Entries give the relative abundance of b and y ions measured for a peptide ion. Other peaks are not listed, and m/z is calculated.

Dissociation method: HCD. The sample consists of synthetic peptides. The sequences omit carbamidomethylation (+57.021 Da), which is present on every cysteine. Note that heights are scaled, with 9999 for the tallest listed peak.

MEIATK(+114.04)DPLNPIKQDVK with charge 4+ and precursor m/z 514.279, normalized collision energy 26
147.113 ; intensité 600 (y1) | 246.181 ; intensité 3899 (y2) | 261.090 ; intensité 5297 (b2) | 374.174 ; intensité 1100 (b3) | 384.564 ; intensité 900 (y10(3+)) | 394.702 ; intensité 200 (b6(2+)) | 414.253 ; intensité 600 (y7(2+)) | 445.212 ; intensité 700 (b4)
452.216 ; intensité 1100 (b7(2+)) | 471.274 ; intensité 900 (y8(2+)) | 489.267 ; intensité 200 (y4) | 503.619 ; intensité 700 (y12(3+)) | 527.816 ; intensité 200 (y9(2+)) | 537.302 ; intensité 1500 (y13(3+)) | 546.259 ; intensité 400 (b5) | 560.981 ; intensité 2400 (y14(3+))
576.343 ; intensité 9999 (y10(2+)) | 598.676 ; intensité 3701 (y15(3+)) | 603.645 ; intensité 500 (b15(3+)) | 614.306 ; intensité 200 (b10(2+)) | 617.362 ; intensité 800 (y5) | 633.856 ; intensité 4799 (y11(2+)) | 641.690 ; intensité 1400 (y16(3+)) | 719.374 ; intensité 200 (b12(2+))
754.925 ; intensité 600 (y12(2+)) | 805.449 ; intensité 1000 (y13(2+)) | 827.499 ; intensité 1000 (y7) | 840.968 ; intensité 1300 (y14(2+)) | 903.424 ; intensité 200 (b7) | 941.541 ; intensité 400 (y8)

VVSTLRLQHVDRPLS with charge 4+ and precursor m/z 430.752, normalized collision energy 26
110.071 ; intensité 200 (Imm-H) | 199.144 ; intensité 400 (b2) | 412.225 ; intensité 400 (y7(2+)) | 478.944 ; intensité 300 (y12(3+)) | 507.955 ; intensité 9999 (y13(3+)) | 517.809 ; intensité 100 (b9(2+)) | 540.978 ; intensité 4399 (y14(3+)) | 587.315 ; intensité 600 (y5)
667.389 ; intensité 300 (y11(2+)) | 686.383 ; intensité 500 (y6) | 717.912 ; intensité 500 (y12(2+)) | 761.428 ; intensité 700 (y13(2+))

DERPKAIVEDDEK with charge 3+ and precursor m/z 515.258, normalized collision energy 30
147.113 ; intensité 2895 (y1) | 245.077 ; intensité 789 (b2) | 276.155 ; intensité 6054 (y2) | 349.185 ; intensité 2368 (b6(2+)) | 367.664 ; intensité 789 (y6(2+)) | 391.182 ; intensité 1578 (y3) | 401.178 ; intensité 1578 (b3) | 405.727 ; intensité 2895 (b7(2+))
424.206 ; intensité 526 (y7(2+)) | 455.261 ; intensité 1053 (b8(2+)) | 506.209 ; intensité 2368 (y4) | 519.783 ; intensité 789 (b9(2+)) | 577.296 ; intensité 2368 (b10(2+)) | 626.326 ; intensité 3684 (b5) | 634.810 ; intensité 7895 (b11(2+)) | 635.252 ; intensité 5263 (y5)
697.363 ; intensité 3947 (b6) | 699.331 ; intensité 1316 (b12(2+)) | 734.320 ; intensité 9999 (y6) | 810.447 ; intensité 1578 (b7) | 847.404 ; intensité 1578 (y7) | 909.515 ; intensité 526 (b8) | 918.441 ; intensité 789 (y8)

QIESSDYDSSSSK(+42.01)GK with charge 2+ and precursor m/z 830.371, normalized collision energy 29
242.150 ; intensité 8598 (b2) | 371.193 ; intensité 3899 (b3) | 374.240 ; intensité 5698 (y3) | 461.272 ; intensité 5200 (y4) | 548.304 ; intensité 6098 (y5) | 635.336 ; intensité 5898 (y6) | 722.368 ; intensité 9701 (y7) | 837.395 ; intensité 9999 (y8)
1000.458 ; intensité 8500 (y9) | 1115.485 ; intensité 6298 (y10) | 1202.517 ; intensité 5800 (y11) | 1289.549 ; intensité 6699 (y12) | 1418.592 ; intensité 7900 (y13) | 1531.676 ; intensité 600 (y14)

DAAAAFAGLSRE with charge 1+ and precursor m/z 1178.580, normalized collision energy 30
258.108 ; intensité 600 (b3) | 304.162 ; intensité 300 (y2) | 329.146 ; intensité 1200 (b4) | 391.194 ; intensité 500 (y3) | 400.183 ; intensité 1400 (b5) | 504.278 ; intensité 200 (y4) | 547.251 ; intensité 1200 (b6) | 561.299 ; intensité 700 (y5)
618.288 ; intensité 700 (b7) | 632.336 ; intensité 500 (y6) | 675.310 ; intensité 1100 (b8) | 788.394 ; intensité 700 (b9) | 850.442 ; intensité 300 (y8) | 992.516 ; intensité 300 (y10) | 1031.527 ; intensité 1300 (b11) | 1063.553 ; intensité 9999 (y11)